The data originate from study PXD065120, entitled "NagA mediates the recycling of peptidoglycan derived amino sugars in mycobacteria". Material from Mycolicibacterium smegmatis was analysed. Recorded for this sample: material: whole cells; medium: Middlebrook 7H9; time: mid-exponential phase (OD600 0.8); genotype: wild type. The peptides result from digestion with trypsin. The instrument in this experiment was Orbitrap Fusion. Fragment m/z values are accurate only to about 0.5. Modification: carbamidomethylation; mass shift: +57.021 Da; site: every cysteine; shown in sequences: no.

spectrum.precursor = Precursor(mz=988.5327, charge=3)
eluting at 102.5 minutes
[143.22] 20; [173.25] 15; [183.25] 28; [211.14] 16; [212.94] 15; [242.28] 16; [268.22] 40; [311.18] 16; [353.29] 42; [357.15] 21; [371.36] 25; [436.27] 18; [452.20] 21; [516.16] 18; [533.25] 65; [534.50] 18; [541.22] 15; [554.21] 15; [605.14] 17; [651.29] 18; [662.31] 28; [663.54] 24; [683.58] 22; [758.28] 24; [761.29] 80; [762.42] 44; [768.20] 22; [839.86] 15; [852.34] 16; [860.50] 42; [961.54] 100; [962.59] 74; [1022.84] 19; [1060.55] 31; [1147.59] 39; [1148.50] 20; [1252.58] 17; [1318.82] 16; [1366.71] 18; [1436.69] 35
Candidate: AAVEGLSGSLHTELAPLGISVTVVEPGGFR
Estimated confidence: 99%
Mods: none
Chemical formula: C132H215N35O42
Monoisotopic mass: 2962.5764 Da
Explained intensity: 59%
Bond coverage: 14 of 29
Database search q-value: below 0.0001
Source protein: Short chain dehydrogenase (MSMEG_2026, A0QU00)
Residues: 152-181
Species: Mycolicibacterium smegmatis
Precursor neutral mass: 2962.576 Da
Order taken from the database: A1-V3, E4-L6, S7-E13, P16-G18, G27-R30
Fragment matches: 961.54 y9; 761.29 y7; 962.59 y9 iso1; 533.25 y5; 762.42 y7 iso1; 860.50 y8; 1147.59 y11; 1436.69 b15; 1060.55 y10; 662.31 y6; 683.58 b14++; 1148.50 y11 iso1; 516.16 y5-NH3; 436.27 y4; 1252.58 b13; 242.28 b3; 852.34 b18++; 541.22 b6